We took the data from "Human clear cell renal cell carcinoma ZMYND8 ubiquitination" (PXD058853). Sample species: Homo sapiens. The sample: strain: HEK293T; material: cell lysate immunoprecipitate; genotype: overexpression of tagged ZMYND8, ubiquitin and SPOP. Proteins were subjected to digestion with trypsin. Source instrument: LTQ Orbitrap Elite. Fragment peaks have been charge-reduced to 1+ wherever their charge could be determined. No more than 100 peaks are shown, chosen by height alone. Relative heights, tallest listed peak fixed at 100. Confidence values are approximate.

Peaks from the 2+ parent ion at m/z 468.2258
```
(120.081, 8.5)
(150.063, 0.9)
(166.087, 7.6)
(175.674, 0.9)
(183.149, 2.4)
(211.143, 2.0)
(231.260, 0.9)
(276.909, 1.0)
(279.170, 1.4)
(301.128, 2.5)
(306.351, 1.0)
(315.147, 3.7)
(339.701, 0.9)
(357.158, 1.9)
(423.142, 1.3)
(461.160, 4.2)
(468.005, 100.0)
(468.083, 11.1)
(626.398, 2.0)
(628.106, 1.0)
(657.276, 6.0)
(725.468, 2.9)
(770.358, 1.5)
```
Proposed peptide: YHC[+57.0215]PVLF
Assignment confidence: probable, 95%
Modifications: carbamidomethylation on C3
Formula: C45H62N10O10S
Calculated mass: 934.4371 Da
Precursor mass error: -0.1 ppm
Intensity explained: 20%
Bonds covered: 4 of 6
From protein: RING-type E3 ubiquitin-protein ligase PPIL2 (PPIL2, Q13356)
Protein positions: 101-107
Measured neutral mass: 934.437 Da
Peptide ends: one end was not made by the enzyme
Stretches of unproven order: Y1-H2, P4-V5
Peak identities: 120.081: immonium F, 166.087: y1, 279.170: y2, 301.128: b2, 357.158: C[+57.0215]PV internal, 461.160: b3, 657.276: b5, 770.358: b6